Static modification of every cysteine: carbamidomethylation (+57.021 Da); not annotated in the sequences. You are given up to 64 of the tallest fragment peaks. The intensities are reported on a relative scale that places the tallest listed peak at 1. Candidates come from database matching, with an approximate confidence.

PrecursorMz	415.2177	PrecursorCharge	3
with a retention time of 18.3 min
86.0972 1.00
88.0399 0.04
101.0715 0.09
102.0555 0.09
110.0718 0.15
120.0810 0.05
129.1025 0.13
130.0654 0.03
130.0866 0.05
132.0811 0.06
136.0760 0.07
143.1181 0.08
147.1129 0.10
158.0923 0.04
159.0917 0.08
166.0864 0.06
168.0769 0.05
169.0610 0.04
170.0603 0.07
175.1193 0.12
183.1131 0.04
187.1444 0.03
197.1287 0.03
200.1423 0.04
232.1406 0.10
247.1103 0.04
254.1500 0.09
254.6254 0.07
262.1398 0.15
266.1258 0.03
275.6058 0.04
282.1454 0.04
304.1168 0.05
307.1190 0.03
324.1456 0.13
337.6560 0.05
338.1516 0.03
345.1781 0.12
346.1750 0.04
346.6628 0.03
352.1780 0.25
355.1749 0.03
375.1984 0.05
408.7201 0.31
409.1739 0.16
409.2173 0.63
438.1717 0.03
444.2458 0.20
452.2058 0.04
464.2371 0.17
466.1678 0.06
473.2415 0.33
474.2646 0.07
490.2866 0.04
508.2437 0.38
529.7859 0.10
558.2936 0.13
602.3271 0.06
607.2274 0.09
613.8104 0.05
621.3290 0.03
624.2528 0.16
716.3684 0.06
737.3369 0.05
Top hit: QGIELGREEGR, 0.99
Matched intensity: 49%
Backbone bonds with an ion: 7 of 10
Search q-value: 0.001
Measured neutral mass: 1242.631 Da
Stretches of unproven order: G6-E9
Fragment ions:
* 86.0972 = imm L/I
* 101.0715 = a1
* 102.0555 = imm E
* 158.0923 = a2
* 168.0769 = b2-H2O
* 169.0610 = b2-NH3
* 175.1193 = y1
* 232.1406 = y2
* 282.1454 = b3-NH3
* 352.1780 = y6^2
* 408.7201 = y7^2
* 409.2173 = p-H2O^3
* 464.2371 = y8-H2O^2
* 473.2415 = y8^2
* 529.7859 = y9^2
* 558.2936 = y10^2
Likely also present: WHQDGLVM(+15.99)DK/3 at m/z 415.53, with y1 147.1129, y2 262.1398, b2 324.1456, y3 409.1739, b3 452.2058, y4 508.2437, y5 621.3290, b5 624.2528, b6 737.3369

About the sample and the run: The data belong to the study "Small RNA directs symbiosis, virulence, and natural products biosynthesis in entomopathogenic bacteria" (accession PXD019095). The sample was sourced from Photorhabdus laumondii. Proteins were digested with trypsin. Note that the instrument was Q Exactive.